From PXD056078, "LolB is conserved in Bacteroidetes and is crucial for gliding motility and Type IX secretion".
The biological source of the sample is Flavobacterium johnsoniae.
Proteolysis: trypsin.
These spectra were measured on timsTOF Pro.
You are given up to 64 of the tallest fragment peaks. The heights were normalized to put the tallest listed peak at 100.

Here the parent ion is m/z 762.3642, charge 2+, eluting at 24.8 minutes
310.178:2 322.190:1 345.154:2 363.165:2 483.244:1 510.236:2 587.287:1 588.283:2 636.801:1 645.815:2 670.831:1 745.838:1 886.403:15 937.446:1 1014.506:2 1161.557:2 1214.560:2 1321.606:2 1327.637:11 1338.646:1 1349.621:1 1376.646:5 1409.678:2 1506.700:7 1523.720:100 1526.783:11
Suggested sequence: FSQFKPSDYNYK
How sure: almost certain, 99%
Formula: C72H98N16O21 | Monoisotopic mass: 1522.7092 Da | Share of listed intensity explained: 75% | Backbone bonds with an ion: 6 of 11 | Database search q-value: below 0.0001
Identified fragments:
310.178 2 y2
322.190 1 unassigned
345.154 2 b3-H2O
363.165 2 b3
483.244 1 unassigned
510.236 2 b4
587.287 1 y4
588.283 2 unassigned
636.801 1 y10-NH3++
645.815 2 unassigned
670.831 1 unassigned
745.838 1 unassigned
886.403 15 y7
937.446 1 b8
1014.506 2 y8
1161.557 2 y9
1214.560 2 b10
1321.606 2 unassigned
1327.637 11 unassigned
1338.646 1 unassigned
1349.621 1 unassigned
1376.646 5 y11
1409.678 2 unassigned
1506.700 7 unassigned
1523.720 100 p
1526.783 11 unassigned